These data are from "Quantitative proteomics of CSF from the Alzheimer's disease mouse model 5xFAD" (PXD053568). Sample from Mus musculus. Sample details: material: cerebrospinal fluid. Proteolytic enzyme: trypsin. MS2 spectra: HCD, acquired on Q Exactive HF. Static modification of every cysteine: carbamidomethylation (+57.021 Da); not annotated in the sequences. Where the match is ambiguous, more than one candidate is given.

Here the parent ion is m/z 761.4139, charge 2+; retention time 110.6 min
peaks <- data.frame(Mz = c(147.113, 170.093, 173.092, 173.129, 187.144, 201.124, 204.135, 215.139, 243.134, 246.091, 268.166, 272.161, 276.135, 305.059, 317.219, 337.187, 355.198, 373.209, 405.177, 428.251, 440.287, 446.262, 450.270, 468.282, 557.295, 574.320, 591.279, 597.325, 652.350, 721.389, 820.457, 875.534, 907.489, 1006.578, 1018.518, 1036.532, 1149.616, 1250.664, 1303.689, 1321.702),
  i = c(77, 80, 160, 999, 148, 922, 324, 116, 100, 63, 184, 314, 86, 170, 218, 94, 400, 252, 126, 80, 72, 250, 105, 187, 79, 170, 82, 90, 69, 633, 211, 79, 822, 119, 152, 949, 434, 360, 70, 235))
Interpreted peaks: 147.113 is y1; 173.092 is int AT; 173.129 is a2; 187.144 is int TL-28; 201.124 is b2; 204.135 is y2; 215.139 is int TL; 243.134 is int LE; 272.161 is b3; 276.135 is int FQ; 317.219 is y3; 355.198 is b4-18; 373.209 is b4; 405.177 is int FQE; 428.251 is y4-18; 446.262 is y4; 468.282 is b5-18; 557.295 is y5-17; 574.320 is y5; 597.325 is b6-18; 652.350 is y12-18^2; 721.389 is y6; 820.457 is y7; 907.489 is y8; 1018.518 is y9-18; 1036.532 is y9; 1149.616 is y10; 1250.664 is y11; 1303.689 is y12-18; 1321.702 is y12
Proposed peptide: SLATLESVFQELGK [firm, 99%]
Elemental formula: C68H112N16O23; Mass error: +3.0 ppm; Bond coverage: 12 of 13; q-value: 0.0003; From protein: Secretogranin-2 (Scg2, Q03517); Protein's organism: Mus musculus; Order not fixed by the main ion series: S1-L2